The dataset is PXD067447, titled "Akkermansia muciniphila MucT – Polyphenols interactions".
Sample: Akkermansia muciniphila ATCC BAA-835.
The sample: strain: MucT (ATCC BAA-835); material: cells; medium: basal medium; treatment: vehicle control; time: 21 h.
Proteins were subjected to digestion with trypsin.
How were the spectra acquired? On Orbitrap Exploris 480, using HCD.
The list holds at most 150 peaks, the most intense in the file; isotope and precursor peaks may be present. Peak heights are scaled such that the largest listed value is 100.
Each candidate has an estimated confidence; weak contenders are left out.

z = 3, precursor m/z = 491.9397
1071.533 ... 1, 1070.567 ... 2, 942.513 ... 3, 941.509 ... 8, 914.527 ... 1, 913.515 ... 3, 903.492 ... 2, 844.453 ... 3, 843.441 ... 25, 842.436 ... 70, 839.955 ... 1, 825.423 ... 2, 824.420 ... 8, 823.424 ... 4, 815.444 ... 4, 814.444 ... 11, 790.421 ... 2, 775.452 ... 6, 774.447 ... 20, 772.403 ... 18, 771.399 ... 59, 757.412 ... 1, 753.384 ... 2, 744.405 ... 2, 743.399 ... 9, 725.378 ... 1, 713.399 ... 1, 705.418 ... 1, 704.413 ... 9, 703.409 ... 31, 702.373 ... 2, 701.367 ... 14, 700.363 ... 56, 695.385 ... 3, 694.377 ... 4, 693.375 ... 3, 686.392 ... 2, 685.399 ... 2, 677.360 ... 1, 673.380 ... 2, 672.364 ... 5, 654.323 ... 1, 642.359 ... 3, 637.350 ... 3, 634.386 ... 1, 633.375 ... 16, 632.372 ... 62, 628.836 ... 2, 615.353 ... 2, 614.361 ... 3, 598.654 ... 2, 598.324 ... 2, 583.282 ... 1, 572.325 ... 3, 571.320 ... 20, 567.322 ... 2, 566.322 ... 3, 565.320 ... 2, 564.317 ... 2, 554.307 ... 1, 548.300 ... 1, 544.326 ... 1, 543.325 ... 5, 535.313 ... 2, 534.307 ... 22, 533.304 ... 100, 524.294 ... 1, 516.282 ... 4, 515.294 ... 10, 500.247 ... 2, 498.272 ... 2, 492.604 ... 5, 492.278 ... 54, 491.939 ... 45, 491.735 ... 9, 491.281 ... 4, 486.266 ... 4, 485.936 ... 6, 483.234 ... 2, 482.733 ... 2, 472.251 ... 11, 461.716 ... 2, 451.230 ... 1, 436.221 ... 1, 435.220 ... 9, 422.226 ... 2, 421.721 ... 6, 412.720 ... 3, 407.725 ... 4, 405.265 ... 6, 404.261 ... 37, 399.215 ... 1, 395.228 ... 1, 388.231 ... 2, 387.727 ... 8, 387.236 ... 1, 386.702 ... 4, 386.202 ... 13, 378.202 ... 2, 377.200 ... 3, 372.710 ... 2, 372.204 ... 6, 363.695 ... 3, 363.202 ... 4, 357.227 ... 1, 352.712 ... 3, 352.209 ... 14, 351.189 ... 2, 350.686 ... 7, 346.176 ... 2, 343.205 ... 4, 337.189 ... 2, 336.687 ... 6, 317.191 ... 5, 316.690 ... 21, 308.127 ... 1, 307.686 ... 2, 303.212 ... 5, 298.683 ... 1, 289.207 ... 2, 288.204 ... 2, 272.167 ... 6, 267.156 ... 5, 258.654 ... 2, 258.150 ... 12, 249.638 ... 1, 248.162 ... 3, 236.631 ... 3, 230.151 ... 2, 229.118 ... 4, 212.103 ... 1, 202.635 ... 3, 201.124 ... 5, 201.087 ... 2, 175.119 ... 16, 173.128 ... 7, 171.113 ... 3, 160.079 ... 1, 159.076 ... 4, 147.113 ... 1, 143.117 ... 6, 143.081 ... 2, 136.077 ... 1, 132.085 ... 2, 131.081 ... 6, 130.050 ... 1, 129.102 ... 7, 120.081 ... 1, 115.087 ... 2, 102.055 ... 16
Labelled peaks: y4 at 533.30 | b8 at 842.44 | y5 at 632.37 | b7 at 771.40 | b6 at 700.36 | precursor+++ at 491.94 | y3 at 404.26 | y6 at 703.41 | b8 iso1 at 843.44 | y4 iso1 at 534.31 | y5++ at 316.69 | b5 at 571.32 | y7 at 774.45 | b7 iso1 at 772.40 | y5 iso1 at 633.38 | y1 at 175.12 | imm(E) at 102.06 | b6 iso1 at 701.37 | y6++ at 352.21 | b7++ at 386.20 | y4-H2O++ at 258.15 | a8 at 814.44 | b4 at 472.25 | y4-H2O at 515.29 | y6 iso1 at 704.41 | a7 at 743.40 | b8-H2O at 824.42 | b9 at 941.51 | y7++ at 387.73 | a2 at 173.13 | b6++ at 350.69 | internal AV-CO at 143.12 | y7 iso1 at 775.45 | b8++ at 421.72 | precursor-H2O+++ at 485.94 | y3 iso1 at 405.27 | a5 at 543.33 | b2 at 201.12 | y2 at 303.21 | y5++ iso1 at 317.19 | y4++ at 267.16 | a6 at 672.36 | b7++ iso1 at 386.70 | y4-NH3 at 516.28 | a8 iso1 at 815.44 | precursor-H2O+++ iso1 at 486.27 | y6-H2O++ at 343.21 | internal VE at 229.12 | b7-H2O++ at 377.20 | a9 at 913.52 | b5 iso1 at 572.33 | y3++ at 202.64 | y11++ at 637.35 | b9 iso1 at 942.51 | internal AV at 171.11 | y5-H2O at 614.36 | b8-H2O++ at 412.72 | b4++ at 236.63 | y6++ iso1 at 352.71 | internal AA-CO at 115.09 | y5-H2O++ at 307.69 | b7-H2O at 753.38 | internal TK at 230.15 | b8-H2O iso1 at 825.42 | y11-NH3++ at 628.84 | y7++ iso1 at 388.23 | internal RDVE at 500.25 | a7 iso1 at 744.41 | b6 iso2 at 702.37 | b6++ iso1 at 351.19 | internal EA at 201.09 | y8 at 903.49 | b8++ iso1 at 422.23 | internal AA at 143.08 | y6-H2O at 685.40 | y4 iso2 at 535.31 | y4-H2O++ iso1 at 258.65 | y6 iso2 at 705.42 | y3-NH3 at 387.24 | b3 at 357.23 | a5 iso1 at 544.33
Match: SIRDVEAAVETKR
Confidence: 99%
Elemental formula: C61H108N20O22 | Calculated monoisotopic mass: 1472.7947 Da | Error: +1.7 ppm | Intensity explained: 80% | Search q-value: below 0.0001 | Protein match: Uncharacterized protein (Amuc_0574, B2UPD4) | Residues: 66-78 | Taxon: Akkermansia muciniphila | Neutral mass: 1472.797 Da | Order taken from the database: S1-I2